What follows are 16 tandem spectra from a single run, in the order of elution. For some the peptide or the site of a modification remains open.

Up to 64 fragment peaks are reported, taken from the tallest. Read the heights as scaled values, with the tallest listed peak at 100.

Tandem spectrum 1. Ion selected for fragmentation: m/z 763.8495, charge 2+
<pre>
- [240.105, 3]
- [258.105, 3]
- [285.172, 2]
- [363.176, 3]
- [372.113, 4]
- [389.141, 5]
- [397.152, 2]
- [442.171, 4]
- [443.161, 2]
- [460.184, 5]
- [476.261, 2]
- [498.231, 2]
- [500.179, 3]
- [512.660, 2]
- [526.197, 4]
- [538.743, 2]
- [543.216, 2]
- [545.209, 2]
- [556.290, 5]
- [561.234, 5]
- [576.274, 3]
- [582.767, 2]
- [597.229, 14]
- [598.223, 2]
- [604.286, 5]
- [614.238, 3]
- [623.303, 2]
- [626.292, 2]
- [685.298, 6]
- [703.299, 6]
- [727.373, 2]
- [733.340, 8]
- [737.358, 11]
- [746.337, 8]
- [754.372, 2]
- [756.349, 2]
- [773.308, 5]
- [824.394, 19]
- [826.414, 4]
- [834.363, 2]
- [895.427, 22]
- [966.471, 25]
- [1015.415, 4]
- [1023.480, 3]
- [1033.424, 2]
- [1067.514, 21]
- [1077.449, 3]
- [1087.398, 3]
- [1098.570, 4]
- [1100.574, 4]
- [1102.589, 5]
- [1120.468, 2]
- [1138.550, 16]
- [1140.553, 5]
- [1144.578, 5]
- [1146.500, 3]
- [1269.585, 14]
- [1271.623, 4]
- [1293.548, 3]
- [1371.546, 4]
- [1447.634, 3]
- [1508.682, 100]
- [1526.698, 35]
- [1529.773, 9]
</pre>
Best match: QEMATAASSSSLEKS
How sure: confident, 99%
Backbone bonds with an ion: 10 of 14
Fragment ions:
258.11 b2
363.18 y3
372.11 b3-NH3
389.14 b3
442.17 b4-H2O
443.16 b4-NH3
460.18 b4
476.26 y4
543.22 b5-H2O
561.23 b5
614.24 b6-H2O
626.29 y13-H2O++
685.30 b7-H2O
703.30 b7
737.36 y7
773.31 b8-NH3
824.39 y8
895.43 y9
966.47 y10
1033.42 b11-H2O
1067.51 y11
1138.55 y12
1146.50 b12-H2O
1269.59 y13
1293.55 b13
1526.70 precursor

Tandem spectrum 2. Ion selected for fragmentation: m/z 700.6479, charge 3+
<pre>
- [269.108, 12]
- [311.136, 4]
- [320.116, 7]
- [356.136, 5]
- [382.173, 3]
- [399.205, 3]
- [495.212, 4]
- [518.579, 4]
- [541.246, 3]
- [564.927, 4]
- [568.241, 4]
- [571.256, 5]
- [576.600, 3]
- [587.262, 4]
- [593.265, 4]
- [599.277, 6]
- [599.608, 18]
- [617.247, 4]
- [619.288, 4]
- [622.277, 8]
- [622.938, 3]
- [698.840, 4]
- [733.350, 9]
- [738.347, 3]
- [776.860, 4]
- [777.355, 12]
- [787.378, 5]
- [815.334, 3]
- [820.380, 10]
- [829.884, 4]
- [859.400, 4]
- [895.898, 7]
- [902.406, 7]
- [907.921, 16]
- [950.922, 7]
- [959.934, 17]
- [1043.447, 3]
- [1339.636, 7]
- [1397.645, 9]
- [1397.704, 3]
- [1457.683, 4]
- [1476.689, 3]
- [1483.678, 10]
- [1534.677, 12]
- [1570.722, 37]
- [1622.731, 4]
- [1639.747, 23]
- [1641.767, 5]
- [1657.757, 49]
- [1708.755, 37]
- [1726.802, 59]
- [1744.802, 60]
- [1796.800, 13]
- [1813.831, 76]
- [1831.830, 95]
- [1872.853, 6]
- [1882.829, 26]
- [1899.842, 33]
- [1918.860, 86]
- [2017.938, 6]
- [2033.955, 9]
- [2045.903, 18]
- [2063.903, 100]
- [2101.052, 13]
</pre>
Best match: YFAKPRNQGGYGGSSSSSSY
How sure: confident, 99%
Backbone bonds with an ion: 10 of 19
Fragment ions:
269.11 y2
311.14 b2
356.14 y3
382.17 b3
399.21 internal RNQ
617.25 y6
698.84 b13++
733.35 b14-H2O++
776.86 b15-H2O++
777.36 b15-NH3++
820.38 b16-H2O++
907.92 b18-NH3++
950.92 b19-H2O++
959.93 b19++
1339.64 b12
1483.68 b14
1570.72 b15
1639.75 b16-H2O
1657.76 b16
1726.80 b17-H2O
1744.80 b17
1813.83 b18-H2O
1831.83 b18
1918.86 b19

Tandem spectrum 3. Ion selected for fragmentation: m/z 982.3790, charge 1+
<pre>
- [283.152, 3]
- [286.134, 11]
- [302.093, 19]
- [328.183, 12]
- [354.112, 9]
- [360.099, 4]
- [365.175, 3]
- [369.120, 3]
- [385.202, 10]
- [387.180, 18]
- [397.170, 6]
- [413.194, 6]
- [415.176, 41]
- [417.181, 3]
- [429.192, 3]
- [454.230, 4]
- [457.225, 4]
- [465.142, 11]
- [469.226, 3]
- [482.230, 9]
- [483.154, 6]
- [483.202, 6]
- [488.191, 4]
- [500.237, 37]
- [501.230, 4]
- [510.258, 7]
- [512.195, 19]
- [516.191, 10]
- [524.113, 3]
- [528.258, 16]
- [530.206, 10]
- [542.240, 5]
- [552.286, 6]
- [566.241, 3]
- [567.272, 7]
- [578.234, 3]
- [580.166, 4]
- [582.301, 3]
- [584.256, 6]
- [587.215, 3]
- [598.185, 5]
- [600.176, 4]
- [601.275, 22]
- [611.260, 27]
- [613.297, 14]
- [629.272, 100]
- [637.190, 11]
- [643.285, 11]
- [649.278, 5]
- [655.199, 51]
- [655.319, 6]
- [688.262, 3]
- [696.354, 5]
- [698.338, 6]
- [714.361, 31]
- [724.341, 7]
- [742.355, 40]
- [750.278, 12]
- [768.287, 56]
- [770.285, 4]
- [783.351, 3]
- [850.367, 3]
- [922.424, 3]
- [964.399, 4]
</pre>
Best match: DVAEDLCSM
How sure: probable, 95%
Backbone bonds with an ion: 5 of 8
Fragment ions:
286.13 b3
387.18 a4
397.17 b4-H2O
415.18 b4
429.19 internal AEDL
512.20 b5-H2O
530.21 b5
643.29 b6
750.28 y7-H2O
768.29 y7
964.40 precursor-H2O

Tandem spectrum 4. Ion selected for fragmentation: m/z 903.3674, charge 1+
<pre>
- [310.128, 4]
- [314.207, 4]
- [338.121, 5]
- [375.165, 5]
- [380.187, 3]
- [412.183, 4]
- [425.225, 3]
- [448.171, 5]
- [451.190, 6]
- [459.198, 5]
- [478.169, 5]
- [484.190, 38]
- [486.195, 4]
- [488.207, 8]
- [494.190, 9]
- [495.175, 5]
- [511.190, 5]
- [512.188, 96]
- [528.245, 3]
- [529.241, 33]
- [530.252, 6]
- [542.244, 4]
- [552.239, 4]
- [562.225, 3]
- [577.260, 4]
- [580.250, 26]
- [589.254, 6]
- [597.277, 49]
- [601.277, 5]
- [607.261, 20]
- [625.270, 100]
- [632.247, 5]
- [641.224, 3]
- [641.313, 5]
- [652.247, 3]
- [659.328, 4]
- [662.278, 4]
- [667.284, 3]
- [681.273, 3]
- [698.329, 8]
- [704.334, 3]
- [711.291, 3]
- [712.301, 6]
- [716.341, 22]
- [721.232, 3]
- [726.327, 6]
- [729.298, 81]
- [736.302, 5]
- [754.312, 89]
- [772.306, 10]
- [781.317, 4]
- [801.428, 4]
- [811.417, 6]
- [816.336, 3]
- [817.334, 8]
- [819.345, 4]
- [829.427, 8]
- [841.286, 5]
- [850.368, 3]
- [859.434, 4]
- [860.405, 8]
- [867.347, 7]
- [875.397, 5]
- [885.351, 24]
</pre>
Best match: SSPCHIEM
How sure: confident, 98%
Backbone bonds with an ion: 7 of 7
Fragment ions:
338.12 internal PCH
380.19 internal HIE
484.19 a5
512.19 b5
529.24 y4
530.25 y4 isotope
580.25 internal PCHIE
597.28 a6
607.26 b6-H2O
625.27 b6
632.25 y5
711.29 y6-H2O
726.33 a7
729.30 y6
736.30 b7-H2O
754.31 b7
816.34 y7
885.35 precursor-H2O

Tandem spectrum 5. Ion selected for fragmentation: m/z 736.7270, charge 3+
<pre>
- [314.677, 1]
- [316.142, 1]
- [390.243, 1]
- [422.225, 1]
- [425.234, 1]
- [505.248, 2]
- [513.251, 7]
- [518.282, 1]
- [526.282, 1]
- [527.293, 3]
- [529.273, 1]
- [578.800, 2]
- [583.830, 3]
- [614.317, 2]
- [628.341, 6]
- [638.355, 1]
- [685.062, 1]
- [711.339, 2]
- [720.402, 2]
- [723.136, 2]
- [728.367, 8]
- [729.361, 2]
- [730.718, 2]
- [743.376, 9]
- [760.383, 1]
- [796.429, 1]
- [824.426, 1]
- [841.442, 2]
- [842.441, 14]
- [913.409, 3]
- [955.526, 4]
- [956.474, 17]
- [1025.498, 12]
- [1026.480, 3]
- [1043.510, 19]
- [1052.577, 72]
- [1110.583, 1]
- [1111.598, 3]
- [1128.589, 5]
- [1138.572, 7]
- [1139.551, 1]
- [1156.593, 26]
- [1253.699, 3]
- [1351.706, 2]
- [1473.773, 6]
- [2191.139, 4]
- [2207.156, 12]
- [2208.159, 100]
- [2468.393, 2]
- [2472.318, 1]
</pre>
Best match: NLRETNLDSLPLVDTHSKR
How sure: confident, 99%
Backbone bonds with an ion: 12 of 18
Fragment ions:
314.68 y5++
390.24 y3
425.23 internal PLVD
513.25 b9-H2O++
518.28 y9-NH3++
526.28 internal PLVDT
527.29 y4
578.80 b10++
614.32 b5
628.34 y5
711.34 b6-NH3
728.37 b6
729.36 b6 isotope
730.72 precursor-H2O+++
743.38 y6
824.43 b7-NH3
841.44 b7
842.44 y7
955.53 y8
956.47 b8
1025.50 b9-H2O
1026.48 b9-NH3
1043.51 b9
1052.58 y9
1128.59 a10
1138.57 b10-H2O
1139.55 b10-NH3
1156.59 b10
2208.16 precursor

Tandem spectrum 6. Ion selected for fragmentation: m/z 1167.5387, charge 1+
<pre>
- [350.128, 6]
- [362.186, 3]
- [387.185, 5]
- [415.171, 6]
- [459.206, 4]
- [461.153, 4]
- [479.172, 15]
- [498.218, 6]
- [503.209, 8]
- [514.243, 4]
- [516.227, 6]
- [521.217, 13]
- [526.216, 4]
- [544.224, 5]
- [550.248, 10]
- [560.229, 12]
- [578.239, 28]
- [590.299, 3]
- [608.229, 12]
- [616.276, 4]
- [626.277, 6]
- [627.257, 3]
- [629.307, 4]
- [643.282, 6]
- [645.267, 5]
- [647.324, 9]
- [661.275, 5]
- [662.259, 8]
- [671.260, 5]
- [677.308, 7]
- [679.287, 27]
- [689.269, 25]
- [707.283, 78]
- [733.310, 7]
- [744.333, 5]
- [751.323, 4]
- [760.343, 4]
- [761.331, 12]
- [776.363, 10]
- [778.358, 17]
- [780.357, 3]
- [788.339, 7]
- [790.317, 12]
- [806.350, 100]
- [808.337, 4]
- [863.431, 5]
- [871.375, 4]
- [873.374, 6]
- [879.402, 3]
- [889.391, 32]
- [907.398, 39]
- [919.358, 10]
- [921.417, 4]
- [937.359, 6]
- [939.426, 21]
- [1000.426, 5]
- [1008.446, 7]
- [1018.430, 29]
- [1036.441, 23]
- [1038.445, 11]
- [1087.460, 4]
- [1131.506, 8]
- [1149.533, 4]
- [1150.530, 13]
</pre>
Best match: EVYEGEVTEL
How sure: confident, 99%
Backbone bonds with an ion: 8 of 9
Fragment ions:
350.13 internal YEG
362.19 y3
387.19 internal GEVT
459.21 internal EVTE
479.17 internal YEGE
521.22 b4
550.25 a5
560.23 b5-H2O
578.24 b5
590.30 y5
629.31 y6-H2O
647.32 y6
679.29 a6
689.27 b6-H2O
707.28 b6
776.36 y7
778.36 a7
788.34 b7-H2O
806.35 b7
879.40 a8
889.39 b8-H2O
907.40 b8
921.42 y8-H2O
939.43 y8
1008.45 a9
1018.43 b9-H2O
1036.44 b9
1149.53 precursor-H2O

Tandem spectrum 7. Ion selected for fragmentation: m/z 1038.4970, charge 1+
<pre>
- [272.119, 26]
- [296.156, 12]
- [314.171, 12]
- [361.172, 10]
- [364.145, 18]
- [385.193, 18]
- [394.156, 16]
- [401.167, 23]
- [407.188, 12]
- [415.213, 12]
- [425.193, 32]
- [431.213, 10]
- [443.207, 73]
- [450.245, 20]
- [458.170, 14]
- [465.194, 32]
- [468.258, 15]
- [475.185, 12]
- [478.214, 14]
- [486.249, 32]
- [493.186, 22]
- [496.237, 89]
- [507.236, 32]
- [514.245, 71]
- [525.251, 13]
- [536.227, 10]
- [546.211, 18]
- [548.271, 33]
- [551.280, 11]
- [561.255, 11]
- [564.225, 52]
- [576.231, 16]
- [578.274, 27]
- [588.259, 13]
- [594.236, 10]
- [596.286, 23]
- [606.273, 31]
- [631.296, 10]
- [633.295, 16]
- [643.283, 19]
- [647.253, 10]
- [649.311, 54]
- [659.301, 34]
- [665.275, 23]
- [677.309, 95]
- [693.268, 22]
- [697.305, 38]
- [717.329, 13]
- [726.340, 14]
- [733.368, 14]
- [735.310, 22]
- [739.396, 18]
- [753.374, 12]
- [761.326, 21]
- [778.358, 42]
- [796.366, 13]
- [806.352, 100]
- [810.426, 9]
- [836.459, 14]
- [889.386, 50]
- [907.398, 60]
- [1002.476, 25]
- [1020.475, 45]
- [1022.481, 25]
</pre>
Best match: EIAEAYETL
How sure: confident, 98%
Backbone bonds with an ion: 7 of 8
Fragment ions:
272.12 internal AEA
314.17 b3
364.15 internal EAY
394.16 internal YET
415.21 a4
425.19 b4-H2O
443.21 b4
465.19 internal AYET
486.25 a5
493.19 internal EAYE
496.24 b5-H2O
507.24 y4-H2O
514.25 b5
525.25 y4
578.27 y5-H2O
596.29 y5
649.31 a6
659.30 b6-H2O
677.31 b6
778.36 y7-H2O
796.37 y7
806.35 b7
889.39 b8-H2O
907.40 b8
1020.48 precursor-H2O

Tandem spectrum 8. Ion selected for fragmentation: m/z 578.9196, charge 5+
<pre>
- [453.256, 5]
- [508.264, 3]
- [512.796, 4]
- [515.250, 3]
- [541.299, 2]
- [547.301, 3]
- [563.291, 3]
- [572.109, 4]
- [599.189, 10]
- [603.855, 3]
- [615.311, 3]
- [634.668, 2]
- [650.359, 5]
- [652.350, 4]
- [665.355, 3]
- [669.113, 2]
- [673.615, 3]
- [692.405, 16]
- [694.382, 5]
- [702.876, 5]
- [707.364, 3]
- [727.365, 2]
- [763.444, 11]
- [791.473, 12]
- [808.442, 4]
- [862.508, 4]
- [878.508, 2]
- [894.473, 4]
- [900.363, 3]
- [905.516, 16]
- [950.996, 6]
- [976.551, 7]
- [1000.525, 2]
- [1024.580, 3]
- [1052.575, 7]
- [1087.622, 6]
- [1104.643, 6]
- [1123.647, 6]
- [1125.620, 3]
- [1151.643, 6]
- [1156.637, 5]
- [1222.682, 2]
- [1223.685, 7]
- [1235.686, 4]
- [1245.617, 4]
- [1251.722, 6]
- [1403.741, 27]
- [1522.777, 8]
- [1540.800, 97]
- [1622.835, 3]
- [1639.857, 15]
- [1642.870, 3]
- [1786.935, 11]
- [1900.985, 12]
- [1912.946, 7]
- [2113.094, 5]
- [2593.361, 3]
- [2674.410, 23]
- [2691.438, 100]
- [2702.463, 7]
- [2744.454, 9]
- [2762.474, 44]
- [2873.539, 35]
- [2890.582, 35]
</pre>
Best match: KAPIRPDIVNFVHTNLRKNNRQPY
How sure: probable, 90%
Backbone bonds with an ion: 9 of 23
Fragment ions:
547.30 y13+++
563.29 y4
692.41 internal PIRPDI
951.00 y15++
1000.53 y16++
1087.62 b10-NH3
1104.64 b10
1251.72 b11
1403.74 y11
1522.78 y12-H2O
1540.80 y12
1622.84 y13-NH3
1639.86 y13
1786.94 y14
1900.99 y15
2674.41 y22-NH3
2691.44 y22
2744.45 y23-H2O
2762.47 y23
2890.58 precursor

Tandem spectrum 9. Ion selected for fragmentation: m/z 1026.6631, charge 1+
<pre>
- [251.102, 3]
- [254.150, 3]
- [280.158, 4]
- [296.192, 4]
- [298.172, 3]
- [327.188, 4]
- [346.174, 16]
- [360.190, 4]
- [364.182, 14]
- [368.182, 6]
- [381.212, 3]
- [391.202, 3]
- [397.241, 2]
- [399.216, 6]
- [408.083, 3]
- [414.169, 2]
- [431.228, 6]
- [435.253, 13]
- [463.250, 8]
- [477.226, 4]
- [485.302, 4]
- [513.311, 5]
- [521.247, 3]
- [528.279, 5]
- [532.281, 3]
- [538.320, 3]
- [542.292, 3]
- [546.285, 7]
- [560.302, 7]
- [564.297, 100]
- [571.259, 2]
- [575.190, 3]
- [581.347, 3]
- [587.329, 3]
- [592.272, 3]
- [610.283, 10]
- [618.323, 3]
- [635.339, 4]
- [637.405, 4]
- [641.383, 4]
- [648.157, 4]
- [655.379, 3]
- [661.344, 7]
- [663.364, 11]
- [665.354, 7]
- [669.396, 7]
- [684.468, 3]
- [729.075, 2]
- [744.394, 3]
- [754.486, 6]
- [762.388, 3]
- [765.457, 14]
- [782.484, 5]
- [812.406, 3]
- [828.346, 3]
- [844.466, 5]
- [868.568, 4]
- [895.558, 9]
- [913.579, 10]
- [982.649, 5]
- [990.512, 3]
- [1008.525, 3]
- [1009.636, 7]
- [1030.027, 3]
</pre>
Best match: IQTAVRLLL
How sure: possible, 60%
Competing matches: TGRVVGVLLL (unlikely, 15%); SGVVAVRLII (unlikely, 10%)
Different peptides fit this precursor.
Fragment ions, assuming the first:
485.30 a5
513.31 b5
669.40 b6
684.47 y6
754.49 a7
765.46 b7-NH3
782.48 b7
895.56 b8
913.58 y8
1009.64 precursor-NH3
Likely interfering peptide: VTYVPVTTF/1 at m/z 1026.54, with b3 364.18, y3 368.18, b4 463.25, b5 560.30, y5 564.30, y6 663.36

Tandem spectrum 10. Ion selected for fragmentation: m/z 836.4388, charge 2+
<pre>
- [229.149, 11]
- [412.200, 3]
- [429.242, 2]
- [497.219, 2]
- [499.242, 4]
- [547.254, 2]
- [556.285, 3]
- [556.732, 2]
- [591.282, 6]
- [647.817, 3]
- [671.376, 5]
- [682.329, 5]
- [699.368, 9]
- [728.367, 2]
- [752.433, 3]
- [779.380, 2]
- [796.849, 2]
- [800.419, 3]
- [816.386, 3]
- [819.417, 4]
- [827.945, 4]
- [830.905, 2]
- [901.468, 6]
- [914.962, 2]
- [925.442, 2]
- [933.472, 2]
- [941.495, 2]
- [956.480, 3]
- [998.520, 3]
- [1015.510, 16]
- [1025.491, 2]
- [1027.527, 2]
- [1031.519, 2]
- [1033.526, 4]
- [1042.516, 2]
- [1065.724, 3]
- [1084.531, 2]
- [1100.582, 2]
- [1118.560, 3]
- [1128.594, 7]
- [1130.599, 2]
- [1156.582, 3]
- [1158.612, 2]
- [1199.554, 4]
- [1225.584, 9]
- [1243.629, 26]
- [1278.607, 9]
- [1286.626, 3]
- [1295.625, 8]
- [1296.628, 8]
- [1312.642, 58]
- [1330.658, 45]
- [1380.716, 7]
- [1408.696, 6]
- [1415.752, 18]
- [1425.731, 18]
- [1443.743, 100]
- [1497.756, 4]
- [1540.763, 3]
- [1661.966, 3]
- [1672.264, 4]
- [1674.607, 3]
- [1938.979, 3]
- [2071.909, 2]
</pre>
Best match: SSLNLRETNLDSLPL
How sure: confident, 99%
Backbone bonds with an ion: 9 of 14
Fragment ions:
229.15 y2
499.24 b9-H2O++
556.29 b10-NH3++
671.38 b6
800.42 b7
827.95 precursor-NH3++
901.47 b8
1015.51 b9
1128.59 b10
1225.58 b11-H2O
1243.63 b11
1312.64 b12-H2O
1330.66 b12
1415.75 a13
1425.73 b13-H2O
1443.74 b13
1540.76 b14

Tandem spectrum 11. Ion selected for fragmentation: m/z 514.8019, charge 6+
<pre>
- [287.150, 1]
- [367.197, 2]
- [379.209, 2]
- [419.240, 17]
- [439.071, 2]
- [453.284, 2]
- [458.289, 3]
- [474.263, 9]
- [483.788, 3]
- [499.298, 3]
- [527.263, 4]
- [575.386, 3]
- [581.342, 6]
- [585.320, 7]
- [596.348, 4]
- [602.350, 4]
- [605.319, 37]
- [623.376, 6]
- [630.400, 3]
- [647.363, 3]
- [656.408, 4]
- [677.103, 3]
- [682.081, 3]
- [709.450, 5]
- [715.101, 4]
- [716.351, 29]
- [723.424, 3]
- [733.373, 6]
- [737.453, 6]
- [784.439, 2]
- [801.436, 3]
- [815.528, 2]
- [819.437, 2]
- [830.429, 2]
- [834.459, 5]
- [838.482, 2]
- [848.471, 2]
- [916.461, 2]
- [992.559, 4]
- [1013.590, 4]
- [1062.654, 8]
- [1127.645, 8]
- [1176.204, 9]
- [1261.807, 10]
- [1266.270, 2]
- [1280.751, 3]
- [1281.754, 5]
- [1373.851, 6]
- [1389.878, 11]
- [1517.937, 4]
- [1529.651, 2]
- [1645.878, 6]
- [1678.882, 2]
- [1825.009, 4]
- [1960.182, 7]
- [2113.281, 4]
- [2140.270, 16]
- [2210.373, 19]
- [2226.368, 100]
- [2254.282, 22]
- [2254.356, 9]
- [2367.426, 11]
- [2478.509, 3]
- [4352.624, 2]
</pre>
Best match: TFRIKRFLAKKQKQNRPIPQWIRM
How sure: probable, 90%
Backbone bonds with an ion: 8 of 23
Fragment ions:
367.20 y5++
419.24 y3
605.32 y4
682.08 b16+++
716.35 y5-NH3
733.37 y5
830.43 y6
1062.65 b8
1176.20 b19++
1389.88 b11
1517.94 b12
2226.37 a18
2254.36 b18

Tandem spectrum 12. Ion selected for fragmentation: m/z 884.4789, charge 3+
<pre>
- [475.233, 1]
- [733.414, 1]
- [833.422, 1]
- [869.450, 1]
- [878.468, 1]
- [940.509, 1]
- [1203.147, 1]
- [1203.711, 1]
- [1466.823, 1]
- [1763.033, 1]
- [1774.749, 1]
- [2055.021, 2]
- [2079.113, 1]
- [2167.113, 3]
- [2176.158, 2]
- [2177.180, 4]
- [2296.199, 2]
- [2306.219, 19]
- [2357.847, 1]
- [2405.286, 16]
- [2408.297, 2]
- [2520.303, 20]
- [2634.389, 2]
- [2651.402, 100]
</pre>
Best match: [+42.0106]-SILKIHAREIFDSRGNPTVEVDL
How sure: probable, 90%
Backbone bonds with an ion: 9 of 22
Fragment ions:
733.41 b12++
878.47 precursor-H2O+++
940.51 b16++
1203.15 b21++
1203.71 b10
2055.02 y18
2177.18 b19
2296.20 y20
2306.22 b20
2405.29 b21
2520.30 b22
2651.40 precursor

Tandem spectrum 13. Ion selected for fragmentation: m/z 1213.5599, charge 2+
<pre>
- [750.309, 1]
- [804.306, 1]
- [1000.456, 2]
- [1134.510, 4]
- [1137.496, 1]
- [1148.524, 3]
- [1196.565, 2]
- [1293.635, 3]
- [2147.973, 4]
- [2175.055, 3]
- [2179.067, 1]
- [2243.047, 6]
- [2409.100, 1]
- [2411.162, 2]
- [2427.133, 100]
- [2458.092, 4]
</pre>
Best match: GQPENNYKTTPPVLDSDGSFFL
How sure: possible, 60%
Competing matches: another sequence or form (possible, 40%)
Fragment ions:
1000.46 y9
1196.57 y11
1293.64 y12
2147.97 b20

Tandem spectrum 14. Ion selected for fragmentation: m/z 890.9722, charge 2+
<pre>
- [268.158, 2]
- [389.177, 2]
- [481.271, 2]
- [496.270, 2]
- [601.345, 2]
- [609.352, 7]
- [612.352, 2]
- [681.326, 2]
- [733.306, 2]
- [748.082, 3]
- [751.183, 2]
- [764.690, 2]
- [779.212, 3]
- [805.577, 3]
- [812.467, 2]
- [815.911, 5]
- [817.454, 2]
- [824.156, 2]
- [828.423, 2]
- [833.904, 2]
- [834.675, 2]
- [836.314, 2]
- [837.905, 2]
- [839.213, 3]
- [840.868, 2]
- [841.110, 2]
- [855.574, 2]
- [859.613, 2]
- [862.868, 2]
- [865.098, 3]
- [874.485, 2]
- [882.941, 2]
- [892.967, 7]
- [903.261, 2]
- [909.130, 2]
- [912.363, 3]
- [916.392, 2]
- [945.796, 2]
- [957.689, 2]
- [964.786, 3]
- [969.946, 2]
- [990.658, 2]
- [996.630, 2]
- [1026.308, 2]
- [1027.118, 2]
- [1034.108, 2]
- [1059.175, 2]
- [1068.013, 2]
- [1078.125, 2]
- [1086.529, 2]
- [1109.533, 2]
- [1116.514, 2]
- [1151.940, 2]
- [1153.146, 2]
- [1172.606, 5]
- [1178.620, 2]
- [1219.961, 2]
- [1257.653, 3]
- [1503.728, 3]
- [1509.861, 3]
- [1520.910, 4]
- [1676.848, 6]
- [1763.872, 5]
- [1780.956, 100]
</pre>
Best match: PGIVELPTLEELKVDE
How sure: likely, 65%
Competing matches: another sequence or form (unlikely, 35%)
Fragment ions:
268.16 b3
496.27 b5
609.35 b6
817.45 b15++
833.90 y15-NH3++
1172.61 y10
1178.62 b11
1780.96 precursor

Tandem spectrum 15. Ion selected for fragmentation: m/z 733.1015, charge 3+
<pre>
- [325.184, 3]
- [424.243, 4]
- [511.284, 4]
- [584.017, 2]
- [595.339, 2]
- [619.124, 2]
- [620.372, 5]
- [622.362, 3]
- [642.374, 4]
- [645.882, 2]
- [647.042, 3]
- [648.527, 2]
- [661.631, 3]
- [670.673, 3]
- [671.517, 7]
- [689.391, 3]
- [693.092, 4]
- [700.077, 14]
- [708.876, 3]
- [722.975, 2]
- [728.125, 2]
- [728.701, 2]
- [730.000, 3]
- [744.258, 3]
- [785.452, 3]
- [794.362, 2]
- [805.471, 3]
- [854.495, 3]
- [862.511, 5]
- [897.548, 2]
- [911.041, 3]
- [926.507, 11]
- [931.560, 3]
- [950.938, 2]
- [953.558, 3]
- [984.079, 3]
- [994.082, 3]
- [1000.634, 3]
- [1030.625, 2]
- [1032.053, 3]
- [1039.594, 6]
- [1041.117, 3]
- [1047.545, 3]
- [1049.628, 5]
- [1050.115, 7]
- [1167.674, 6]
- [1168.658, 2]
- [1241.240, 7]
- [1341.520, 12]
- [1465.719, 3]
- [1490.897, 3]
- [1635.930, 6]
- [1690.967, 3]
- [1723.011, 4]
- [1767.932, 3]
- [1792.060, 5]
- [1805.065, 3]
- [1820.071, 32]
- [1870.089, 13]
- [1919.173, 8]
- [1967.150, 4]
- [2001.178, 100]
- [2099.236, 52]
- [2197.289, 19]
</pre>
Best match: VPPVQVSPLIKLGRYSALFL
How sure: probable, 90%
Backbone bonds with an ion: 9 of 19
Fragment ions:
325.18 internal PVQ
511.28 y9-H2O++
620.37 b6
689.39 b7-H2O
700.08 y19+++
926.51 y8
1030.63 b10
1039.59 y9
1041.12 y19-NH3++
1049.63 y19++
1050.12 y19++ isotope
1167.67 y10
1168.66 y10 isotope
1490.90 y13
1805.07 y16
1919.17 b18
2001.18 y18
2197.29 precursor

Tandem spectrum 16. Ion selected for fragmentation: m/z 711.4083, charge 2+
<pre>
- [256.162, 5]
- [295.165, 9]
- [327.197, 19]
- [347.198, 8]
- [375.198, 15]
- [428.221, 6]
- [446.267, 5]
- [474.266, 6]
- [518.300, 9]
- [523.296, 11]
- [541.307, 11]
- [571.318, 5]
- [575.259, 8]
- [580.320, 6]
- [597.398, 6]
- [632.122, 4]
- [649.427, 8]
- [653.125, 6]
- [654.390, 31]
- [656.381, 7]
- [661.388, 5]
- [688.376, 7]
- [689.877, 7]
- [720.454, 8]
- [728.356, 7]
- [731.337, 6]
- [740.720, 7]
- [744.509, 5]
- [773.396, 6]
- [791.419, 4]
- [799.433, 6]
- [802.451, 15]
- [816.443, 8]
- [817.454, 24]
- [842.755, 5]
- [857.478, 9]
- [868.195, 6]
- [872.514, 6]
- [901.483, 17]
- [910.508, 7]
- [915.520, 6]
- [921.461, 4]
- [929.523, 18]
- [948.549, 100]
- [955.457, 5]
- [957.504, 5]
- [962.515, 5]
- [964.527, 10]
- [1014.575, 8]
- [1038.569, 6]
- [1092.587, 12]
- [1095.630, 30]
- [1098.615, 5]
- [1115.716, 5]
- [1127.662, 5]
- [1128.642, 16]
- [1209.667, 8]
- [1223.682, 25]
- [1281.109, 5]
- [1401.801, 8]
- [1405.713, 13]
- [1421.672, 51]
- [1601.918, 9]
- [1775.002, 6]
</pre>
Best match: VVGAFPMAKLLYL
How sure: confident, 99%
Backbone bonds with an ion: 10 of 12
Fragment ions:
256.16 b3
295.17 y2
327.20 b4
375.20 internal VGAF
446.27 a5
474.27 b5
541.31 internal PMAKL
571.32 b6
649.43 y5
654.39 internal PMAKLL
720.45 y6
773.40 b8
901.48 b9
948.55 y8
1014.58 b10
1095.63 y9
1127.66 b11
1223.68 y11

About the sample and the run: Biological source: Homo sapiens. The study maps the HLA class I immunopeptidome of mesothelioma to find candidate vaccine antigens such as cancer-testis antigens, endogenous retrovirus peptides and modified peptides. This deposit holds four pleural effusion cell samples, one per patient with epithelioid mesothelioma, each analysed once; there is no control group. Pleural effusion cells lysed; HLA class I complexes immunoprecipitated with W6/32 on Protein A resin, eluted with 10% acetic acid, filtered through a 5 kDa cutoff; Evosep One Whisper 20 SPD, timsTOF Pro 2 DDA with iRT peptides. The sample: material: pleural effusion cells; clinical group: epithelioid malignant pleural mesothelioma; extract: HLA class I peptides (W6/32 immunoprecipitation). Note that the peptides were measured with no protease digestion. The spectra were recorded on Bruker Daltonics timsTOF series.